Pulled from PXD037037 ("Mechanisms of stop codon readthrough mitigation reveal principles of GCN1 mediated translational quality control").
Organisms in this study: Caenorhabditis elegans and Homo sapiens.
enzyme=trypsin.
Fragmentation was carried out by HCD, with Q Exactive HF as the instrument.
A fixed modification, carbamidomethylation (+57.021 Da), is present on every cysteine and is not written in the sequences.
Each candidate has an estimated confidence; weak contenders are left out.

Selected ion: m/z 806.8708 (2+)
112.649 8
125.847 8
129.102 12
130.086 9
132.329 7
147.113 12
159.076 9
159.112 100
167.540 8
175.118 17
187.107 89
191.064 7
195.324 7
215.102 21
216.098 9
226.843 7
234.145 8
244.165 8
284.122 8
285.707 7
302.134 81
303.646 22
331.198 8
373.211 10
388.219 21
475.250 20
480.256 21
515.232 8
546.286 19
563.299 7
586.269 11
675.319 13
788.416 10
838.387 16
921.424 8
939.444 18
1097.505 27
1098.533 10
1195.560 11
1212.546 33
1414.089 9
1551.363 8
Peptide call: SVDVDGTTYEASGPSK
Probability: 99%
Not ruled out: nothing close
Modified residues: none | Molecular formula: C67H105N17O29 | Backbone bonds with an ion: 13 of 15 | Protein match: Spermatid perinuclear RNA-binding protein (STRBP, Q96SI9) | Protein's organism: Homo sapiens | Observed mass: 1611.727 Da | Order not shown by the fragments: S1-V2, G6-T7
Ion assignments: y1-H2O 129.102 | y1-NH3 130.086 | y1 147.113 | internal-GT 159.076 | a2 159.112 | b2 187.107 | internal-VD 215.102 | internal-ASG 216.098 | y2 234.145 | b3-H2O 284.122 | b3 302.134 | y3 331.198 | y4 388.219 | y5 475.250 | y6 546.286 | y7 675.319 | y8 838.387 | y9-H2O 921.424 | y9 939.444 | y11 1097.505 | y12 1212.546